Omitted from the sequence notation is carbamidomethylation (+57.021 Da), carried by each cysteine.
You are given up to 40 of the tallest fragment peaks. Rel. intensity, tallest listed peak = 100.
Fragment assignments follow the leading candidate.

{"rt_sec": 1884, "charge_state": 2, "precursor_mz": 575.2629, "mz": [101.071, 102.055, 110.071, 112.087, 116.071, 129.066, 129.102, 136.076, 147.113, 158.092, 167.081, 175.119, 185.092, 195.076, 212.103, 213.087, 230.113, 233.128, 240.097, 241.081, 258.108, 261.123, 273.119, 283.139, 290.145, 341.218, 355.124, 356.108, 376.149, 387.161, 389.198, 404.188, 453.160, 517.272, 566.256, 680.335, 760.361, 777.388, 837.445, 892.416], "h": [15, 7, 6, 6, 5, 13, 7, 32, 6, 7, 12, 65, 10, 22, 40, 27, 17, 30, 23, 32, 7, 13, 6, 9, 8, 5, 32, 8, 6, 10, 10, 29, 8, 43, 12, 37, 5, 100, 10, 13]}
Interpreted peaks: a(1) at 101.071; E immonium at 102.055; R-NH3 immonium at 112.087; Y immonium at 136.076; y(1)-NH3 at 158.092; y(1) at 175.119; int. DP-CO at 185.092; int. DP at 213.087; a(2) at 230.113; int. PY-CO at 233.128; b(2)-H2O at 240.097; b(2)-NH3 at 241.081; b(2) at 258.108; int. PY at 261.123; y(2)-NH3 at 273.119; y(2) at 290.145; b(3)-H2O at 355.124; b(3)-NH3 at 356.108; int. DPY at 376.149; y(3)-NH3 at 387.161; y(6) 2+ at 389.198; y(3) at 404.188; b(4)-NH3 at 453.160; y(4) at 517.272; prec-H2O 2+ at 566.256; y(5) at 680.335; y(6)-NH3 at 760.361; y(6) at 777.388; y(7) at 892.416
Best hit: QEDPYLNDR
Probability: 0.99
Modified residues: none
Theoretical neutral mass: 1148.5098 Da
Backbone bonds with an ion: 7 of 8
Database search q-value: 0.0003
Protein's organism: Equus caballus
Measured neutral mass: 1148.511 Da
Peptide ends: one end was not made by the enzyme

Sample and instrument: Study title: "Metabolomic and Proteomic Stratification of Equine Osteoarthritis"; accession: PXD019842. Sample: Equus caballus. Experimental condition: material: synovial fluid; extract: ProteoMiner depleted. Cleavage enzyme: trypsin. The instrument in this experiment was Q Exactive.